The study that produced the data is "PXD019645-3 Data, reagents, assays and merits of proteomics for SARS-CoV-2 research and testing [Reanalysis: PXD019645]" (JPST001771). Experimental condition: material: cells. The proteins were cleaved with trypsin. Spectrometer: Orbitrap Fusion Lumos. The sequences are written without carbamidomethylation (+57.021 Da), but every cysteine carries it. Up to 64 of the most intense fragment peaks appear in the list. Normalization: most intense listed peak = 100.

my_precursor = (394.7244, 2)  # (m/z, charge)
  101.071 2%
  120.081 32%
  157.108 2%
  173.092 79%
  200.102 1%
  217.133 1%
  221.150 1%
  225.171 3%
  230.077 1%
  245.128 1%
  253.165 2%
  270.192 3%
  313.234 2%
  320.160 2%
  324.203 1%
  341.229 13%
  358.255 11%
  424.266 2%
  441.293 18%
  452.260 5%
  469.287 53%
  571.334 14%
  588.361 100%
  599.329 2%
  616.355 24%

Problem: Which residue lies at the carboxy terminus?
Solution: Glycine, i.e. G.

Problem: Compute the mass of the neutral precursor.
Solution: 787.434 Da, i.e. (m/z − 1.00728) × 2.

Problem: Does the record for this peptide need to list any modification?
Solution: No, nothing to report.

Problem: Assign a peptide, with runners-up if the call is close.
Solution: RLAQFPG
Estimated confidence: near certain, 99%

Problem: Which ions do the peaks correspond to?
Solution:
| m/z | ion |
|---|---|
| 101.071 | immonium Q |
| 120.081 | immonium F |
| 173.092 | y2 |
| 200.102 | int AQ |
| 217.133 | int FP-CO |
| 245.128 | int FP |
| 253.165 | b2-NH3 |
| 270.192 | b2 |
| 313.234 | a3 |
| 320.160 | y3 |
| 324.203 | b3-NH3 |
| 341.229 | b3 |
| 441.293 | a4 |
| 452.260 | b4-NH3 |
| 469.287 | b4 |
| 588.361 | a5 |
| 599.329 | b5-NH3 |
| 616.355 | b5 |

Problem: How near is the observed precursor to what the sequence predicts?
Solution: The calculated value is m/z 394.7243, and the resulting error is +0.2 ppm.

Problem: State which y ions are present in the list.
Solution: y2 and y3.